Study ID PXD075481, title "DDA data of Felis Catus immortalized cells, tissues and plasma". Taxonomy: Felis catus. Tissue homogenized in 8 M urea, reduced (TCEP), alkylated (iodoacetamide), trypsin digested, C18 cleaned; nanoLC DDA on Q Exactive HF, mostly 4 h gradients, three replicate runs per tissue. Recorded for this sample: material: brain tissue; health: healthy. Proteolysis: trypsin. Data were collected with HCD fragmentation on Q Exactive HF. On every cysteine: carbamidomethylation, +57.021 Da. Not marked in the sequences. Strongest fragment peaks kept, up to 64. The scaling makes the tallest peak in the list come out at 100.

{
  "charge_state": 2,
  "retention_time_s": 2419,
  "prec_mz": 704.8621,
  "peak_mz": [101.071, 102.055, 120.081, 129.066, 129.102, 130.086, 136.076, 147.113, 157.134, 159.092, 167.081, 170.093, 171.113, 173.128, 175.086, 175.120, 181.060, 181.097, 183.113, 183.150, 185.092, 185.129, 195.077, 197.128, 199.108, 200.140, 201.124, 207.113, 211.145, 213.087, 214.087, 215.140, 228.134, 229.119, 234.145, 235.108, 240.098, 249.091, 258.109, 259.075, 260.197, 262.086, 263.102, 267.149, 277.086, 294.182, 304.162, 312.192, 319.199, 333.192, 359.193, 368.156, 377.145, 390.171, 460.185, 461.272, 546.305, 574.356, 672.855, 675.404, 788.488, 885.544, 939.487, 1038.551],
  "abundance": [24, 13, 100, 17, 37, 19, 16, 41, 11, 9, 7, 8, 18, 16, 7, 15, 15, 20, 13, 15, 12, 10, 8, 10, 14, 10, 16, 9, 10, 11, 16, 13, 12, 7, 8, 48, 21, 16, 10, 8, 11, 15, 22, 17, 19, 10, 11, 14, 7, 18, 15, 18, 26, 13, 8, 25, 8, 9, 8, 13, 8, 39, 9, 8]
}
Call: DFNM[Oxidation]PLTISNLK
How sure: 0.99
Mods: oxidation on M4; Explained intensity: 41%; Bond coverage: 9 of 11; From protein: PDZ and LIM domain 5 (PDLIM5, A0ABI7XWW3); Protein's organism: Felis catus; Neutral mass: 1407.710 Da
Marked peaks:
* 120.081 = immonium F
* 129.102 = y1-H2O
* 130.086 = y1-NH3
* 147.113 = y1
* 235.108 = a2
* 260.197 = y2
* 263.102 = b2
* 294.182 = internal-PLT-H2O
* 312.192 = internal-PLT
* 377.145 = b3
* 460.185 = b4-CH4SO
* 461.272 = y4
* 574.356 = y5
* 675.404 = y6
* 788.488 = y7
* 885.544 = y8